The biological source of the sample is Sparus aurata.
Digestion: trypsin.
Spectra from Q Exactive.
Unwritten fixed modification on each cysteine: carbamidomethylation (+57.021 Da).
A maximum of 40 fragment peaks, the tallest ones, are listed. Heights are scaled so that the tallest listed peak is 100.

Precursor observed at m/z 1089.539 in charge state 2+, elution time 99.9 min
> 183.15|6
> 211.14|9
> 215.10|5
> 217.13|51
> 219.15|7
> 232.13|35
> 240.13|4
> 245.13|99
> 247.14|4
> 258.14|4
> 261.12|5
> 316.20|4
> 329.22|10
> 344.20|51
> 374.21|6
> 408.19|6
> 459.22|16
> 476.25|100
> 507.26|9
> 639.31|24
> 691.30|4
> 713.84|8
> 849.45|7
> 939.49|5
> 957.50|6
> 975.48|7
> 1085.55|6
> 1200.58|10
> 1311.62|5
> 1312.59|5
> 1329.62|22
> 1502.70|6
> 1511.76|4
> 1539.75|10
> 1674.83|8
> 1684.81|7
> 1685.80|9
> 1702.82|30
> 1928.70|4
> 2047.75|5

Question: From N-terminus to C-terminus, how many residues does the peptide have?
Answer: 19 residues long.

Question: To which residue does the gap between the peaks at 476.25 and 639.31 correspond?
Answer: The interval measures 163.06 and matches tyrosine (Y), residue mass 163.06.

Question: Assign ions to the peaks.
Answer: 232.13 (y2); 476.25 (y4); 639.31 (y5); 849.45 (y7); 258.14 (b3); 957.50 (b9); 1085.55 (b10); 1200.58 (b11); 1329.62 (b12); 713.84 (b13^2+); 1539.75 (b14); 1702.82 (b15); 215.10 (y2-NH3); 459.22 (y4-NH3); 240.13 (b3-H2O); 939.49 (b9-H2O); 1311.62 (b12-H2O); 1312.59 (b12-NH3); 1684.81 (b15-H2O); 1685.80 (b15-NH3); 1511.76 (a14); 1674.83 (a15); 183.15 (int. PL-CO); 211.14 (int. PL); 217.13 (int. PF-CO); 219.15 (int. FV-CO); 245.13 (int. PF); 247.14 (int. FV); 261.12 (int. YP); 344.20 (int. PFV); 374.21 (int. PLY); 408.19 (int. YPF); 507.26 (int. YPFV)

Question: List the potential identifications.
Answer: LSGVQENKTQDEPLYPFVN (firm)